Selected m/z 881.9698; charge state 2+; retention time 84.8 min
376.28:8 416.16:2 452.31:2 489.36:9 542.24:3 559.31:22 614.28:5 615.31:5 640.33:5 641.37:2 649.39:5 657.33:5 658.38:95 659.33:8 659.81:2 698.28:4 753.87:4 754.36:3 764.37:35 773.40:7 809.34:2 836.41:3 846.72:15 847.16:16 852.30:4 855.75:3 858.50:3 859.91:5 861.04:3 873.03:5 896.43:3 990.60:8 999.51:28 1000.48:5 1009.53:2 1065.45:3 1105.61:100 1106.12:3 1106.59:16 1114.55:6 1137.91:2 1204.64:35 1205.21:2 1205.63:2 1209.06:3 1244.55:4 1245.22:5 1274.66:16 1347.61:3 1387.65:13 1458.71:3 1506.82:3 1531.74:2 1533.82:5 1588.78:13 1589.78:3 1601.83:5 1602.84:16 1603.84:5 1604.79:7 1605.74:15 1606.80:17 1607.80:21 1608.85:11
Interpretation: [+304.2071]-AIC[+57.0215]DLLDVPATDR, 99%
Modifications: a TMTpro tag on the N-terminus and carbamidomethylation on C3 | Elemental formula: C69[13C]7H128N18[15N]2O25S | Bonds covered: 8 of 12 | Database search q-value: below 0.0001 | From protein: Putative cytochrome P450 hydroxylase (KY5_0913, A0A291Q2F7) | Protein's organism: Streptomyces formicae
What each peak is:
ion	m/z
b1	376.28
b2	489.36
y5-NH3	542.24
y5	559.31
y6-H2O	640.33
b3	649.39
y6	658.38
y6 M+1	659.33
b4	764.37
y7	773.40
parent-H2O^2+	873.03
b6	990.60
y9	999.51
y9 M+1	1000.48
b7	1105.61
y10	1114.55
b8	1204.64
y11	1274.66
y12	1387.65
b12	1588.78
b12 M+1	1589.78

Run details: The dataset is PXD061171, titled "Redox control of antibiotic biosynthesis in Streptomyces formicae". The sample material stems from Streptomyces formicae. The sample: material: whole-cell biomass; medium: SFM agar; time: 5 days growth. Peptides were generated by digestion with trypsin. The spectra come from Orbitrap Eclipse, and fragmentation was by CID. Fragments were measured at unit resolution, so match them within 0.5 m/z.